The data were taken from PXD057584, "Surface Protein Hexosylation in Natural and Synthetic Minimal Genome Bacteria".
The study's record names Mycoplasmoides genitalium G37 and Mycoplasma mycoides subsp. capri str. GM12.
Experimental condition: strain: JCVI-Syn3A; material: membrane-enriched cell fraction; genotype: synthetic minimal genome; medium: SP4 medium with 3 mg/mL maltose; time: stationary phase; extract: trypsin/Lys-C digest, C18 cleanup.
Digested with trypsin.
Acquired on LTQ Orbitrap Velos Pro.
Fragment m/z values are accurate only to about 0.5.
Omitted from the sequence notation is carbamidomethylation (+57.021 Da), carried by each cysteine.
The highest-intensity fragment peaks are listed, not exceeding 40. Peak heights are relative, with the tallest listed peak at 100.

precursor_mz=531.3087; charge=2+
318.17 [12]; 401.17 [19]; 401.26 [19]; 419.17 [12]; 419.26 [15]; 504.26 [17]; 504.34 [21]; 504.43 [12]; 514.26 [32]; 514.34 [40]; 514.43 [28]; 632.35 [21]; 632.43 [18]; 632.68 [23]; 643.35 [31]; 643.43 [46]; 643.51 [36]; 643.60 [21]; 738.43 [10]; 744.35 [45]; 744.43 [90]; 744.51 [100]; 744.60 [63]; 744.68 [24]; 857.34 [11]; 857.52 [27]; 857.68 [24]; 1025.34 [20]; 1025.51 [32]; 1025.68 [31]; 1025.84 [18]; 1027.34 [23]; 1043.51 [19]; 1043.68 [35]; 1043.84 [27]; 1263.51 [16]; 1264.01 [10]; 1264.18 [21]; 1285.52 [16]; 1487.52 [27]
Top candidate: FGITLGNAIR
Probability correct: 0.75
Precursor neutral mass: 1060.603 Da
Peak annotations:
- 318.17: b3
- 401.17: b4-H2O
- 419.26: b4
- 504.34: a5
- 514.34: b5-H2O
- 643.43: y6
- 744.51: y7
- 857.52: y8